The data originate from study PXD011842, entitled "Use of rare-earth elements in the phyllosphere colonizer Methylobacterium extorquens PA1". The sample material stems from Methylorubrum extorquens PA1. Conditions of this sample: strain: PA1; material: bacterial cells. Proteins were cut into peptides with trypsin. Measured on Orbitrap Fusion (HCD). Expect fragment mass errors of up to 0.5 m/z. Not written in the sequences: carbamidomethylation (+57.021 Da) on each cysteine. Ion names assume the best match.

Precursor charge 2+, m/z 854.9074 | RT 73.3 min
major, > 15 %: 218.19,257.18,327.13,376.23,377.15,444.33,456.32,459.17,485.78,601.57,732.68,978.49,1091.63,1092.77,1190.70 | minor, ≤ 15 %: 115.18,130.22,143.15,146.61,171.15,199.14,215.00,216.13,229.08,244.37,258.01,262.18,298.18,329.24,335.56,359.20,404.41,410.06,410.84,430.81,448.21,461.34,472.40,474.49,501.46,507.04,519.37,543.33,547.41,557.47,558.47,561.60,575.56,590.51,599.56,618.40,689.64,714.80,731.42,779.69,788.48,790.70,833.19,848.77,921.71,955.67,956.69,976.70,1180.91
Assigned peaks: y2 +AK = 218.19 | y4 +PE = 444.33 | y8^2 = 461.34 | y9 +G = 978.49 | y10 +I = 1091.63 | y11 +V = 1190.70 | b2 +AA = 143.15 | b3 +N = 257.18 | b4 +F = 404.41 | b5 +D = 519.37 | b6 +V = 618.40 | b7 +I = 731.42 | b8 +G = 788.48 | y1-NH3 = 130.22 | y3-H2O = 329.24 | y5-H2O = 557.47 | a2 = 115.18 | a4 = 376.23 | y10 iso1 = 1092.77
Call: AANFDVIGMTNMPEAK
Confidence in the match: firm
Modifications: none
Matched intensity: 45%
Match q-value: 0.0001
Organism: Methylorubrum extorquens
Observed mass: 1707.800 Da